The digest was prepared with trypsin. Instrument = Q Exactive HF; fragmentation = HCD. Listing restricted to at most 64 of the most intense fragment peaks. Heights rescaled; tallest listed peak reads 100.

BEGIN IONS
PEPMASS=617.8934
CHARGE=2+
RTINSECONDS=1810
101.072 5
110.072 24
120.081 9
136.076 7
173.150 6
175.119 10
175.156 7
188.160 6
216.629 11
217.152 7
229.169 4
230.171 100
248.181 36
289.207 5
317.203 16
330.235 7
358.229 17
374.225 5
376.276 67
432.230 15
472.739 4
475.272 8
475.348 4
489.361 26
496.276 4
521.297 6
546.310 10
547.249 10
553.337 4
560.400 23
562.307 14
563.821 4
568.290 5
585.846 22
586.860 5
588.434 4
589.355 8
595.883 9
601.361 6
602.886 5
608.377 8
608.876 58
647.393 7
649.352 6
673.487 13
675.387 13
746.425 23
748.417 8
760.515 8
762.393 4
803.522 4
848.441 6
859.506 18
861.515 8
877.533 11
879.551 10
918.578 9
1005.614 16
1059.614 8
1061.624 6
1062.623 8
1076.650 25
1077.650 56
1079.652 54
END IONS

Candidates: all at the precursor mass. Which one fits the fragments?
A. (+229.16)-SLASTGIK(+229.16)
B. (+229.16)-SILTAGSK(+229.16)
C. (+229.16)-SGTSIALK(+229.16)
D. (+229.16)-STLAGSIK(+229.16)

C, which is (+229.16)-SGTSIALK(+229.16). Match counts for b and y ions: 6 for A, 4 for B, 13 for C and 6 for D.

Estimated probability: 0.99
Peaks accounted for: 230.171 -> tag ion; 289.207 -> a1; 317.203 -> b1; 374.225 -> b2; 376.276 -> y1; 475.272 -> b3; 489.361 -> y2; 560.400 -> y3; 562.307 -> b4; 647.393 -> a5; 673.487 -> y4; 675.387 -> b5; 746.425 -> b6; 760.515 -> y5; 859.506 -> b7; 918.578 -> y7